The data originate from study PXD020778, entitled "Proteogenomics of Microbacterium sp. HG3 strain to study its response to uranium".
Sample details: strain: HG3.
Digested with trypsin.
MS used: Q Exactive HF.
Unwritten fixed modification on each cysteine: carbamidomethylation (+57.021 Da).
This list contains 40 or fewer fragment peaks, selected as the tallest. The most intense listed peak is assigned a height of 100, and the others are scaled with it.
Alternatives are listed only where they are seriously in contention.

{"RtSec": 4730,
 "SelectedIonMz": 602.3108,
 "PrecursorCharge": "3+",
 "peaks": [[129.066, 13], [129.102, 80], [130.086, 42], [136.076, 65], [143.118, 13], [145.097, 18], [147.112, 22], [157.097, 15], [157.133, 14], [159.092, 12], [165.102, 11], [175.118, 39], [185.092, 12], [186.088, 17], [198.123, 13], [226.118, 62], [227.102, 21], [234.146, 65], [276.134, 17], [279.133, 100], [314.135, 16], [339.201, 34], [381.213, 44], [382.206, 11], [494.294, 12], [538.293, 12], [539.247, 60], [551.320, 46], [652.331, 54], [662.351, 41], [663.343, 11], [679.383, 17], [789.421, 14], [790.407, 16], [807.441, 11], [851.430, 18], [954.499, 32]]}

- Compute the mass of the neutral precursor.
  Applying (m/z − 1.00728) × 3 yields 1803.911 Da.

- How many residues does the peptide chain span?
  16 residues long.

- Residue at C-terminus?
  Lysine (K)

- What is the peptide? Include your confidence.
  SPEPQLAQFQQGLFSK (prob. 0.99)

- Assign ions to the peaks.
  - y1+, 147.112
- y2+, 234.146
- y3+, 381.213
- y4+, 494.294
- y5+, 551.320
- y6+, 679.383
- y7+, 807.441
- y8+, 954.499
- b2+, 185.092
- b3+, 314.135
- b5+, 539.247
- b6+, 652.331
- b8+, 851.430
- y1-H2O+, 129.102
- y1-NH3+, 130.086
- y6-NH3+, 662.351
- y7-H2O+, 789.421
- y7-NH3+, 790.407
- a2+, 157.097
- internal QG, 186.088
- internal PQ-CO, 198.123
- internal PQ, 226.118
- internal PE, 227.102
- internal QF, 276.134
- internal PQL, 339.201

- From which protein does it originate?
  Molecular chaperone DnaJ (dnaJ, A0ACD4BAN5, Microbacterium maritypicum), residues 348 to 363.

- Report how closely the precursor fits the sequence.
  Compared with the calculated m/z (602.3125), the error amounts to -2.8 ppm.